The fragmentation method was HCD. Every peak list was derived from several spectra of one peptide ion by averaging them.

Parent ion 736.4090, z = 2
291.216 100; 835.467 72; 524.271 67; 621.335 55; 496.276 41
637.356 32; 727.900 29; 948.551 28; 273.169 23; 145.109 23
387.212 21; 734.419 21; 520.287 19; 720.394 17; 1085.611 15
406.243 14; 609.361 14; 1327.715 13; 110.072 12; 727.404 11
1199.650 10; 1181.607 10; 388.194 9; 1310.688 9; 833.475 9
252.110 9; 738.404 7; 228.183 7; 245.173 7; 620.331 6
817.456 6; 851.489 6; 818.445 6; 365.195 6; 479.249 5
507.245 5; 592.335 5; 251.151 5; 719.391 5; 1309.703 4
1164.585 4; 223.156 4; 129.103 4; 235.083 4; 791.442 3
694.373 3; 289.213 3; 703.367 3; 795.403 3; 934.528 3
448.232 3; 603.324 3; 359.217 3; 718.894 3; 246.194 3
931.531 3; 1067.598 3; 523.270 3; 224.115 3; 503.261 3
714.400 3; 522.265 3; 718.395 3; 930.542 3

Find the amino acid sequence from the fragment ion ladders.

The precursor ion (m/z 736.4090, charge 2+) has a neutral mass of 1470.803 Da.

y series | from C-terminus | start H2O + H+ (19.018):
y1 291.216: +272.198 = K(+144.10)
y2 406.243: +115.027 = D
y3 520.287: +114.044 = N
y4 621.335: +101.048 = T
y5 734.419: +113.084 = L/I
y6 835.467: +101.048 = T
y7 948.551: +113.084 = L/I
y8 1085.611: +137.060 = H
y9 1199.650: +114.039 = N
From the final y ion to the whole peptide (MH+): 272.16 = Q with the terminal +144.10

b ions read from the N-terminal end; the starting point is a proton (1.007):
b1 273.169: +272.162 = Q with the terminal +144.10
b2 387.212: +114.043 = N
b3 524.271: +137.059 = H
b4 637.356: +113.085 = L/I
b5 738.404: +101.048 = T
b6 851.489: +113.085 = L/I
b? 1181.607: +330.118 = a gap (residues unknown)
Between the last b ion and the whole peptide (MH+ - H2O): 272.19 = K(+144.10)

The assignment is [iTRAQ4plex]-QNHITITNDK[iTRAQ4plex], and calculation gives its mass as 1470.803 Da. Note that the steps do not separate L from I.

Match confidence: secure
Ions assigned: 110.072 [immonium H] | 145.109 [tag ion] | 223.156 [internal-HI-CO] | 224.115 [internal-NH-CO] | 245.173 [a1] | 251.151 [internal-HI] | 252.110 [internal-NH] | 273.169 [b1] | 291.216 [y1] | 359.217 [a2] | 365.195 [internal-NHI] | 387.212 [b2] | 406.243 [y2] | 496.276 [a3] | 503.261 [y3-NH3] | 507.245 [b3-NH3] | 520.287 [y3] | 524.271 [b3] | 603.324 [y4-H2O] | 609.361 [a4] | 620.331 [b4-NH3] | 621.335 [y4] | 637.356 [b4] | 720.394 [b5-H2O] | 727.404 [prec-H2O^2+] | 727.900 [prec-NH3^2+] | 734.419 [y5] | 738.404 [b5] | 817.456 [y6-H2O] | 818.445 [y6-NH3] | 833.475 [b6-H2O] | 835.467 [y6] | 851.489 [b6] | 930.542 [y7-H2O] | 931.531 [y7-NH3] | 934.528 [b7-H2O] | 948.551 [y7] | 1067.598 [y8-H2O] | 1085.611 [y8] | 1164.585 [b9-NH3] | 1181.607 [b9] | 1199.650 [y9]